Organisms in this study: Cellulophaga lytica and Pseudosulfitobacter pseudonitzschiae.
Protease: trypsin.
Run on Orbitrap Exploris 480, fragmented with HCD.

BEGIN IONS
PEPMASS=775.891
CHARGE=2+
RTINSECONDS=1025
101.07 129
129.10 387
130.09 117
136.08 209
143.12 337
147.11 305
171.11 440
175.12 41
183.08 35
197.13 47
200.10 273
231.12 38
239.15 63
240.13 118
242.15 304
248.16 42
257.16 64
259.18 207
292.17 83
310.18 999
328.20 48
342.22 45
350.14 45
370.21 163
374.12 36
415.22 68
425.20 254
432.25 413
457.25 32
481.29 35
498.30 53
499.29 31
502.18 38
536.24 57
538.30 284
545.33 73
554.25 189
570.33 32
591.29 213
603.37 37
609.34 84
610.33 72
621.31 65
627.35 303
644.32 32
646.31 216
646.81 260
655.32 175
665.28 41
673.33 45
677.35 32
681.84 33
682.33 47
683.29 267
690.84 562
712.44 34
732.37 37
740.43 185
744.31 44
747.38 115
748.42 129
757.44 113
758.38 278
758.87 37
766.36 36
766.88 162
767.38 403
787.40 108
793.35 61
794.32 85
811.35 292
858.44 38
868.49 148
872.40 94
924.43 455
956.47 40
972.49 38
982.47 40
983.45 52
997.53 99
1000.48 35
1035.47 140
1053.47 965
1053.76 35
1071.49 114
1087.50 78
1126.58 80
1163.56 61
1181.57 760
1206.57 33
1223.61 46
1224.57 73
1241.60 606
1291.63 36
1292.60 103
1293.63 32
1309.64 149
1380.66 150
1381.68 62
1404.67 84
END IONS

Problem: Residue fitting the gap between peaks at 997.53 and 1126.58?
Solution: The residue mass of glutamate (E) is 129.04, which matches the gap of 129.05.

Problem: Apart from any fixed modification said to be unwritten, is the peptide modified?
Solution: No, there is none to report.

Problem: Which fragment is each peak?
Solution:
m/z 101.07: immonium Q
m/z 129.10: y1-H2O
m/z 130.09: y1-NH3
m/z 136.08: immonium Y
m/z 143.12: a2
m/z 147.11: y1
m/z 171.11: b2
m/z 200.10: int AQ
m/z 242.15: b3
m/z 257.16: int QK
m/z 292.17: y2-H2O
m/z 310.18: y2
m/z 328.20: int AQK
m/z 342.22: a4
m/z 370.21: b4
m/z 374.12: int EED
m/z 425.20: y3
m/z 498.30: b5
m/z 499.29: int QKEL
m/z 554.25: y4
m/z 591.29: y9++
m/z 609.34: b6-H2O
m/z 627.35: b6
m/z 646.31: y10-H2O++
m/z 646.81: y10-NH3++
m/z 655.32: y10++
m/z 665.28: y5-H2O
m/z 683.29: y5
m/z 690.84: y11++
m/z 712.44: a7
m/z 740.43: b7
m/z 747.38: y12++
m/z 766.88: precursor-H2O++
m/z 767.38: precursor-NH3++
m/z 794.32: y6-NH3
m/z 811.35: y6
m/z 868.49: b8
m/z 924.43: y7
m/z 997.53: b9
m/z 1035.47: y8-H2O
m/z 1053.47: y8
m/z 1126.58: b10
m/z 1163.56: y9-H2O
m/z 1181.57: y9
m/z 1224.57: b11-NH3
m/z 1241.60: b11
m/z 1292.60: y10-NH3
m/z 1380.66: y11
m/z 1404.67: b12

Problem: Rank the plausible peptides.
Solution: GLAQKELQEEDYK
Chance of being right: 99%

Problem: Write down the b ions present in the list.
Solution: b2, b3, b4, b5, b6, b7, b8, b9, b10, b11 and b12.

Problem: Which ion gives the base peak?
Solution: The annotation at m/z 310.18 is y2, which stands for the last 2 residues (YK), charge 1+.